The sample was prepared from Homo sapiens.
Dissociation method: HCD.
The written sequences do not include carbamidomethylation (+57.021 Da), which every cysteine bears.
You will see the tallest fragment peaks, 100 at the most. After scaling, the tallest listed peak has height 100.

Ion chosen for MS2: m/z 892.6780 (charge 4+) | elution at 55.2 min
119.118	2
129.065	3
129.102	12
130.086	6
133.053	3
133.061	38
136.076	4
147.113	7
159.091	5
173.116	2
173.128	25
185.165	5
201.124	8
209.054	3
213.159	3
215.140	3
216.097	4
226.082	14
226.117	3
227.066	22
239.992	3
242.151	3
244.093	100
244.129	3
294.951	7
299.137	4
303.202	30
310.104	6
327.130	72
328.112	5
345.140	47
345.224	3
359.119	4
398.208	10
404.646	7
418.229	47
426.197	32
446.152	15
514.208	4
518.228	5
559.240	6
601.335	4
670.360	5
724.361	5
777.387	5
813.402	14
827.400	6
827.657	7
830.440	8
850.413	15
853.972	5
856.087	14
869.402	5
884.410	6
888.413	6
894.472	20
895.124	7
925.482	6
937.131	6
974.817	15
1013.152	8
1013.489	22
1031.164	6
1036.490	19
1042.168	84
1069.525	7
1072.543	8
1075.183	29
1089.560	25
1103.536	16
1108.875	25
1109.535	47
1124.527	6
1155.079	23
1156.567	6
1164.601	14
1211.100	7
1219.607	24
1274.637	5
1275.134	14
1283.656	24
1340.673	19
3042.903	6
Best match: DQTVSDNELQEMSNQGSKYVNKEIQNAVN[Deamidated]GVK (confidence 90%)
Formula: C147H239N43O58S
Share of listed intensity explained: 66%
Protein match: Clusterin (CLU, P10909)
Position in protein: 23-54
Protein's organism: Homo sapiens
Order taken from the database: D1-Q2, N7-L9, S13-I24, Q25-V28, G30-V31
Marked peaks: y(1)-H2O at 129.102, y(1)-NH3 at 130.086, imm. Y at 136.076, y(1) at 147.113, TV-CO internal at 173.128, TV internal at 201.124, a(2) at 216.097, b(2)-H2O at 226.082, b(2)-NH3 at 227.066, LQ internal at 242.151, b(2) at 244.093, y(3) at 303.202, b(3)-H2O at 327.130, b(3)-NH3 at 328.112, b(3) at 345.140, DNE internal at 359.119, y(4) at 418.229, b(4)-H2O at 426.197, SDNE internal at 446.152, b(5)-NH3 at 514.208, y(22)+++ at 813.402, y(8) at 830.440, y(23)+++ at 856.087, p-NH3++++ at 888.413, y(26)+++ at 974.817, y(27)+++ at 1013.152, y(27)+++ isotope at 1013.489, y(28)+++ at 1042.168, y(29)+++ at 1075.183, y(20)++ at 1089.560, y(30)+++ at 1108.875, y(21)++ at 1155.079, y(22)-NH3++ at 1211.100, y(22)++ at 1219.607, y(23)-H2O++ at 1274.637, y(23)-H2O++ isotope at 1275.134